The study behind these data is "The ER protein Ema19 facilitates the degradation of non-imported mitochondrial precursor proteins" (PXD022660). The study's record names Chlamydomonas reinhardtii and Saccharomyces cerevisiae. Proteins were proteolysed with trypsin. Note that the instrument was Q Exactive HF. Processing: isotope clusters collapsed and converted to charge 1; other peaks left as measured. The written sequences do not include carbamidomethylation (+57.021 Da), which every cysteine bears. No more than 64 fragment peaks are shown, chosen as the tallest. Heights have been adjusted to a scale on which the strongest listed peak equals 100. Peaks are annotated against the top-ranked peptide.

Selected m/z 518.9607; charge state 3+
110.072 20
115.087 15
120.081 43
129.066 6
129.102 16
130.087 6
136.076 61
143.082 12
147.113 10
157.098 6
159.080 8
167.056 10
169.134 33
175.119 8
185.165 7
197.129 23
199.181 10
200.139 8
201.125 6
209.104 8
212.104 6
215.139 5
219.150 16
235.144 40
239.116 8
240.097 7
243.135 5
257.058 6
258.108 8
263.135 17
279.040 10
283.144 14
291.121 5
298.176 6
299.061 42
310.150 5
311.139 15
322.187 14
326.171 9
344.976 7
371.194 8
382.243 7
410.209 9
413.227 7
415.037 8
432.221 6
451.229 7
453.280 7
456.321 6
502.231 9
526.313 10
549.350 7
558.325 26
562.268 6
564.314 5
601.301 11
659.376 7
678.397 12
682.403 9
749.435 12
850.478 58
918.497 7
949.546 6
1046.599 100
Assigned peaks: 147.113 y1; 549.350 y4; 678.397 y5; 749.435 y6; 850.478 y7; 949.546 y8; 1046.599 y9; 410.209 b3; 129.102 y1-H2O; 130.087 y1-NH3; 235.144 a2; 169.134 internal VP-CO; 197.129 internal VP; 201.125 internal VT; 283.144 internal YF-CO; 298.176 internal PVT; 311.139 internal YF; 120.081 imm(F); 136.076 imm(Y)
Assignment: VYFVPVTAEFVRK
Posterior probability: 99%
Elemental formula: C76H115N17O18
Calculated mass: 1553.8606 Da
Precursor error: -0.2 ppm
Explained intensity: 52%
Backbone bonds with an ion: 8 of 12
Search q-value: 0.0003
Species: Saccharomyces cerevisiae
Measured neutral mass: 1553.860 Da
Order not shown by the fragments: V1-F3, F10-R12